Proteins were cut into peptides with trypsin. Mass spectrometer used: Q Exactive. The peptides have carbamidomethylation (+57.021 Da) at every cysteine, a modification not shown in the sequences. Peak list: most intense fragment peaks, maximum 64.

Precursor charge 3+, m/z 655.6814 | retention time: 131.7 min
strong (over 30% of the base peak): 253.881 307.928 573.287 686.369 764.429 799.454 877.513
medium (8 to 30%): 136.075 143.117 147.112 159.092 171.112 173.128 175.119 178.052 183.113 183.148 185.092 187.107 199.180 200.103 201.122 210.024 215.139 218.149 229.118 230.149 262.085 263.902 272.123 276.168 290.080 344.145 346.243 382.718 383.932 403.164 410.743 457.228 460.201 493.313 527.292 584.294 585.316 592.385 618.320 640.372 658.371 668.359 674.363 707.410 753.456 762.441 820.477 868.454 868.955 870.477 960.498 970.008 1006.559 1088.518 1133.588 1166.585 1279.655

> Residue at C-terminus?
K, that is, lysine.

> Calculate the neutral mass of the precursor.
Taking the proton mass 1.00728 off the m/z and then multiplying by 3 gives 1964.022 Da.

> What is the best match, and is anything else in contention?
TKDDIIICEIGDVFKAK
Estimated confidence: 99%

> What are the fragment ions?
* 143.117 = internal-IG-28
* 147.112 = y1
* 171.112 = internal-IG
* 201.122 = y2-17
* 218.149 = y2
* 229.118 = internal-DI
* 230.149 = b2
* 262.085 = internal-CE-28
* 272.123 = internal-GDV
* 276.168 = internal-FK
* 290.080 = internal-CE
* 344.145 = internal-DDI
* 346.243 = y3
* 382.718 = y7(2+)
* 403.164 = internal-ICE
* 457.228 = internal-DDII
* 460.201 = b4
* 493.313 = y4
* 573.287 = b5
* 592.385 = y5
* 658.371 = a6
* 668.359 = b6-18
* 686.369 = b6
* 707.410 = y6
* 764.429 = y7
* 799.454 = b7
* 868.454 = y15(2+)
* 868.955 = y15(2+) iso1
* 877.513 = y8
* 1006.559 = y9
* 1088.518 = b9
* 1166.585 = y10
* 1279.655 = y11